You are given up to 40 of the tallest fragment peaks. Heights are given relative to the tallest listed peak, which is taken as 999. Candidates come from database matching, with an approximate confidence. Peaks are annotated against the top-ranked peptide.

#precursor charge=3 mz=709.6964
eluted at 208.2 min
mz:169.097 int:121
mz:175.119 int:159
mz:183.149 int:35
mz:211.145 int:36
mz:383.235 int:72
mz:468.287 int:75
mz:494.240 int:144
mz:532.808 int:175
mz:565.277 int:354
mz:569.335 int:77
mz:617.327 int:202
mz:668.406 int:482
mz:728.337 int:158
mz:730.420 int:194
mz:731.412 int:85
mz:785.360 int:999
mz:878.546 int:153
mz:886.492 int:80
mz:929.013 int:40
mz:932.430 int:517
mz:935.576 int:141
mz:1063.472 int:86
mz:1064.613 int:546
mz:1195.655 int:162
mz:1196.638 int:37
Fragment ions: y1+ (175.119); internal-PL-CO (183.149); internal-PL (211.145); b7++ (383.235); b9++ (468.287); y4+ (494.240); b10++ (532.808); y5+ (565.277); b5+ (569.335); b6+ (668.406); y6+ (728.337); y7+ (785.360); b8+ (878.546); y8+ (932.430); b9+ (935.576); y9+ (1063.472); b10+ (1064.613); b11+ (1195.655)
Potential peptides:
* VIRAEVPLGEMFGYATSMR, probability 0.99
Modified residues: none
Backbone bonds with an ion: 12 of 18
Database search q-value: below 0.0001
Source protein: Elongation factor G 2 (fusB, Q88FI4)
Location: 651-669
Stretches of unproven order: V1-E5, T16-M18

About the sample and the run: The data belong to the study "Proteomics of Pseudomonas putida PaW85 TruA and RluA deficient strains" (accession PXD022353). The sample material stems from Pseudomonas putida KT2440. Experimental condition: strain: PaW85 (KT2440 isogenic); material: whole cells; genotype: truA deletion; medium: M9 glucose + casamino acids; time: mid-log phase. Proteolytic enzyme: trypsin. Analysis was carried out on LTQ Orbitrap XL.